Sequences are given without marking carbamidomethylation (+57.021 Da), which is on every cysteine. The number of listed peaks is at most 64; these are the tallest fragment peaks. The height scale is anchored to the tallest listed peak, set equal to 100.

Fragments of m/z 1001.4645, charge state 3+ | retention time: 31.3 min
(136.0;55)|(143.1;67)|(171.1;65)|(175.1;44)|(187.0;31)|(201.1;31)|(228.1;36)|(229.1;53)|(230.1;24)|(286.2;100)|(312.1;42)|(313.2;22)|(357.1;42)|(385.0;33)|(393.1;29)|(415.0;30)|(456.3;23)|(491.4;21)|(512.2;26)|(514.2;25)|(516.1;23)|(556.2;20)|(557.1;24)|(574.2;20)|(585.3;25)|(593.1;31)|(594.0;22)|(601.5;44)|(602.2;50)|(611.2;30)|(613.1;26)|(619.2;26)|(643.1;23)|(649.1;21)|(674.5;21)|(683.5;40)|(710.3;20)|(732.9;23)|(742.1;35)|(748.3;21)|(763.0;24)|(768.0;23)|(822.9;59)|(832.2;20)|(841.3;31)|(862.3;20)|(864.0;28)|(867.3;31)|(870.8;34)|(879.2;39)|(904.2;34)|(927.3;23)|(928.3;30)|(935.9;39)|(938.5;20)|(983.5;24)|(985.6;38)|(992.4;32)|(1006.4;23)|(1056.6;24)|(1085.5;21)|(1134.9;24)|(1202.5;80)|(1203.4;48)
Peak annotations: b3 at 286.2 | y10 at 1202.5 | a2 at 143.1 | b2 at 171.1 | immonium Y at 136.0 | y10 M+1 at 1203.4 | y1 at 175.1 | y2 at 312.1 | y11(2+) at 683.5 | y14(2+) at 879.2 | y15(2+) at 935.9 | y16(2+) at 985.6 | b7 at 742.1 | y7 at 904.2 | b4 at 385.0 | b6-H2O at 611.2 | y3-H2O at 393.1 | b5 at 514.2 | b17(2+) at 1006.4 | y4 at 574.2 | y4-H2O at 556.2
Ranking:
1. GLDVEDLQYVINYDYPNSSENYVHR - 0.99
Modified residues: none
Calculated mass: 3001.3730 Da
Mass error: -0.4 ppm
Cleavages seen: 15 of 24
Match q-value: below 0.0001
From protein: RNA helicase (mahe, Q9W3M7)

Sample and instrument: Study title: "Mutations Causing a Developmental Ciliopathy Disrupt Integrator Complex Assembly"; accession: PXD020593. The study covers Drosophila melanogaster and Homo sapiens. The study identifies INTS13 germline variants in families with an oral-facial-digital ciliopathy and tests how they affect Integrator complex assembly. These runs are affinity pull-downs from nuclear extracts of S2 cells expressing tagged wild-type INTS13, the two patient-derived INTS13 variants, or INTS15, compared with control pull-downs, to identify co-purifying Integrator subunits. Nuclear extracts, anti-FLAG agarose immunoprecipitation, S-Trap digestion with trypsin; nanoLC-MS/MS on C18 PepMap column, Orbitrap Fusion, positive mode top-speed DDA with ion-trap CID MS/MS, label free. Sample conditions: strain: S2. The digesting enzyme was trypsin. Mass spectrometer: Orbitrap Fusion. Low-resolution MS/MS; allow 0.5 m/z on fragment masses.